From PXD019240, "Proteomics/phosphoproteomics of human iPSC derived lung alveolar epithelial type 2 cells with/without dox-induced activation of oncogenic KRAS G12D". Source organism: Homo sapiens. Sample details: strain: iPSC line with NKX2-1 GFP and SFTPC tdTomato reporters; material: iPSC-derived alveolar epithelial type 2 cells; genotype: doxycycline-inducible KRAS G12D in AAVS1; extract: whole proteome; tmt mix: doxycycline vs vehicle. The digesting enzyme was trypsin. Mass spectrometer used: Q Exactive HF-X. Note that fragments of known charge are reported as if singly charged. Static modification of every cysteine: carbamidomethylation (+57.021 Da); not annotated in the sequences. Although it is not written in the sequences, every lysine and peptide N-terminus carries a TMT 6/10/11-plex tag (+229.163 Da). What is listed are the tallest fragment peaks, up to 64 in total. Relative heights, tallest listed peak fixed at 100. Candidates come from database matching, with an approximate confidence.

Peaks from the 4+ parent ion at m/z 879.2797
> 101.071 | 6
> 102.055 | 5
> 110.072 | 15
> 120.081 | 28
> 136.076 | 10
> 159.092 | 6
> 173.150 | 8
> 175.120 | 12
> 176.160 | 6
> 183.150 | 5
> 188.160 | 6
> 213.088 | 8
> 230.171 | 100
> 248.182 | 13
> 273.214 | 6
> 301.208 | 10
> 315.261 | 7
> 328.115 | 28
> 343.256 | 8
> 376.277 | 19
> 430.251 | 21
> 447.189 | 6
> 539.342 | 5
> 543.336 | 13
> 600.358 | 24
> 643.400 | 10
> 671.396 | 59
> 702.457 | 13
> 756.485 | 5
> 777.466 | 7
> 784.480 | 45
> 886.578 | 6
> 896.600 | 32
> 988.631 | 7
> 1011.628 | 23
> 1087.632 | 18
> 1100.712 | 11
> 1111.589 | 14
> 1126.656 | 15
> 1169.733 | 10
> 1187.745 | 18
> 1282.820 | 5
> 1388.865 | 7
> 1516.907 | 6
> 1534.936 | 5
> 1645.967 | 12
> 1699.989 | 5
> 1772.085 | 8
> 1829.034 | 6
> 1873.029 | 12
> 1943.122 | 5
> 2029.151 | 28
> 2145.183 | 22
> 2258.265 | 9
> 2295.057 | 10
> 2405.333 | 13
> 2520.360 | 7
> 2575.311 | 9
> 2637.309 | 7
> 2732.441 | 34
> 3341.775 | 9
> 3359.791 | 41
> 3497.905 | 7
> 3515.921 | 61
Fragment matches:
m/z 175.120: y1
m/z 777.466: y7
m/z 1087.632: y11
m/z 702.457: b2
m/z 886.578: b4
m/z 1100.712: b6
m/z 1187.745: b7
m/z 1516.907: b10
m/z 1169.733: b7-H2O
m/z 1282.820: b8-H2O
m/z 101.071: Imm-Q
m/z 102.055: Imm-E
m/z 230.171: tag ion
Peptide call: KDALTLSLSEQVAAALKPAAAPPPTPLR, highly likely
Calculated mass: 3513.0903 Da
Precursor mass error: -0.2 ppm
Explained intensity: 22%
Bond coverage: 8 of 27
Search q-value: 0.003
Organism: Homo sapiens
Order not shown by the fragments: K1-D2, A3-L4, T5-L6, L8-E10, Q11-K17, P18-A21, P22-L27